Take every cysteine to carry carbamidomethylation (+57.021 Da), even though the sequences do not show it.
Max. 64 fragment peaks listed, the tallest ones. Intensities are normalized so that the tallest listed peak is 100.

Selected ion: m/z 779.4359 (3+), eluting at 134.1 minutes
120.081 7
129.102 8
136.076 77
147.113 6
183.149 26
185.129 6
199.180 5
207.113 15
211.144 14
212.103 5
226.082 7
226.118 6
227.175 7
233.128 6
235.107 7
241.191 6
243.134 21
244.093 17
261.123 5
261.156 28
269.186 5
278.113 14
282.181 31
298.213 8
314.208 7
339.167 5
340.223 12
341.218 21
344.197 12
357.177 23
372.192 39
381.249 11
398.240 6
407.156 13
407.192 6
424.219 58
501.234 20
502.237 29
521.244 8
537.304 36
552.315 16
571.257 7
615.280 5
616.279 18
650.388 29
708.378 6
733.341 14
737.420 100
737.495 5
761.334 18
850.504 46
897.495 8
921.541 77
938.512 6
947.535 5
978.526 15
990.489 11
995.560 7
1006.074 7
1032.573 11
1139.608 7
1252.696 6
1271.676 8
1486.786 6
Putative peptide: unidentified
Neutral mass: 2335.286 Da

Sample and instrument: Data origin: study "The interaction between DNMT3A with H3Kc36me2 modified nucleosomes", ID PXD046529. Species: Homo sapiens. The sample: material: recombinant DNMT3A1 (1-427) in complex with H3Kc36me2 nucleosomes; treatment: EDC/sulfo-NHS cross-linking; extract: gel bands above DNMT3A1 1-427, tryptic digest. The enzyme used for digestion was trypsin. Instrument of acquisition: Orbitrap Fusion Lumos.